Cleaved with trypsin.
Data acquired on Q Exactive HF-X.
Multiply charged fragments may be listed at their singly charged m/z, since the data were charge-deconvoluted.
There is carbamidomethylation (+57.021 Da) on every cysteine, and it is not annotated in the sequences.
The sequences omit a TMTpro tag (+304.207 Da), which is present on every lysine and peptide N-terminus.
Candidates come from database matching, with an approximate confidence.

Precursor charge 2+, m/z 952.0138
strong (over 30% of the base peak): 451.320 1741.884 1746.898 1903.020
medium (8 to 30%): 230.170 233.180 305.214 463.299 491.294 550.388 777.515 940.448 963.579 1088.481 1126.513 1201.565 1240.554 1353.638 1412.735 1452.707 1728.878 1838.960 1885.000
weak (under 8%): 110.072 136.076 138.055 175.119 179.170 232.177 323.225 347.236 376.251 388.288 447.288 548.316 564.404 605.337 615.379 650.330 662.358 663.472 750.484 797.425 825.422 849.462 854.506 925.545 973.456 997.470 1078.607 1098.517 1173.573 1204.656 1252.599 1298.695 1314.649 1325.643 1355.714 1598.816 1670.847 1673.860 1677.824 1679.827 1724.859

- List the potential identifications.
    WGGGYDGENLVK	very high

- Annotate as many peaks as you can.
  precursor = 1903.020, y1 = 451.320, b6 = 940.448, b1 = 491.294, y6 = 963.579, tag ion = 305.214, b9 = 1240.554, y2 = 550.388, b10 = 1353.638, b11 = 1452.707, y11 = 1412.735, a1 = 463.299, b8 = 1126.513, y4 = 777.515, y3 = 663.472, b5 = 825.422, b2 = 548.316, b4 = 662.358, b3 = 605.337, y7 = 1078.607, a10 = 1325.643, y10 = 1355.714, a5 = 797.425, b7 = 997.470, Y immonium = 136.076, y9 = 1298.695, a8 = 1098.517

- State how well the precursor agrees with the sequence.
  Theory gives m/z 952.0139; the error is then -0.1 ppm.

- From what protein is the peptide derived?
  Diacylglycerol kinase (DGKA, A0A9F5IQQ7), residues 477 to 488.

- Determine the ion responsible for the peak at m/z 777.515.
  The peak at m/z 777.515 is the ion y4, which here means the last 4 residues (NLVK), charge 1+.

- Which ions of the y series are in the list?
  y1, y2, y3, y4, y6, y7, y9, y10 and y11.